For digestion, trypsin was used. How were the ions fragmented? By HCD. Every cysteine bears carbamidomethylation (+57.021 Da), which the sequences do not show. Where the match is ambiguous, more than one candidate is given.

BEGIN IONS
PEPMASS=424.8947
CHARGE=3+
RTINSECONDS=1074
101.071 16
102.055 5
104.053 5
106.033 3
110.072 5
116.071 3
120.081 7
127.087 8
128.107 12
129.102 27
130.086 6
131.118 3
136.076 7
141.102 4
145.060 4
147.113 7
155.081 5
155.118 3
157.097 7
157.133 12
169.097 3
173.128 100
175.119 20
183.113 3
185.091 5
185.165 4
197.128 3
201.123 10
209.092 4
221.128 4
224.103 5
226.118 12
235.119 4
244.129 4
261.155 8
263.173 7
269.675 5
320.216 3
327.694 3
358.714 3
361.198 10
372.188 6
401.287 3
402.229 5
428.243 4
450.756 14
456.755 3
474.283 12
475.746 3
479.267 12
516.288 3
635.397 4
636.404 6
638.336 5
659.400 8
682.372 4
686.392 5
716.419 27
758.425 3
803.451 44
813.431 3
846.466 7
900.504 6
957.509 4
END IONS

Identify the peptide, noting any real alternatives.
TVDGPSRKAWR
Confidence: 90%

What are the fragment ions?
y1: 175.119
y2: 361.198
y5: 716.419
y5++: 358.714
y6: 803.451
y6++: 402.229
y7: 900.504
y7++: 450.756
y8: 957.509
y8++: 479.267
b2: 201.123
b2-H2O: 183.113
a2: 173.128
internal GP: 155.081
internal PS: 185.091

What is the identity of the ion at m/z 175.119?
The signal at m/z 175.119 is annotated y1: the last residue (R), charge 1+.